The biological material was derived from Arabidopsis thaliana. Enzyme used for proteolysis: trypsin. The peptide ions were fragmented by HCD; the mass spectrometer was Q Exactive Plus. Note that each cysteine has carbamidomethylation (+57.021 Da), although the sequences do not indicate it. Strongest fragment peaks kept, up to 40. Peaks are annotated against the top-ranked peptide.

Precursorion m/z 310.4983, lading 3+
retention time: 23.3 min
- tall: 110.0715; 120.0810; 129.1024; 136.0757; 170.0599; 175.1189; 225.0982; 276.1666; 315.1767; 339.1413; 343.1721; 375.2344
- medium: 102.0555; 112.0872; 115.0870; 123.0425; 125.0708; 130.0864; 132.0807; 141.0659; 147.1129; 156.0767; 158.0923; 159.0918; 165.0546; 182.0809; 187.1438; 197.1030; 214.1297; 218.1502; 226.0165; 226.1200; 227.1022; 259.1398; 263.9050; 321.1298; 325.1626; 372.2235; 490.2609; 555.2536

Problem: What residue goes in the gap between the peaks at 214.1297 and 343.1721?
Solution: The spacing of 129.0424 matches glutamate (E), whose residue mass is 129.0426.

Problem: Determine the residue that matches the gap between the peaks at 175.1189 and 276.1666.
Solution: That is a gap of 101.0477, so it matches threonine (T) (residue mass 101.0477).

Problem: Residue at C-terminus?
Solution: That is arginine (R).

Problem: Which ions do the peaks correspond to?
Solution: 175.1189: y1; 343.1721: b3; 276.1666: y2; 315.1767: a3; 375.2344: y3; 214.1297: b2; 325.1626: b3-H2O; 158.0923: y1-NH3; 102.0555: imm. E; 112.0872: imm. R-NH3; 490.2609: y4; 555.2536: b5; 259.1398: y2-NH3; 197.1030: b2-NH3

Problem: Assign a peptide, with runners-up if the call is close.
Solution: RGEPDVTR, confident, 99%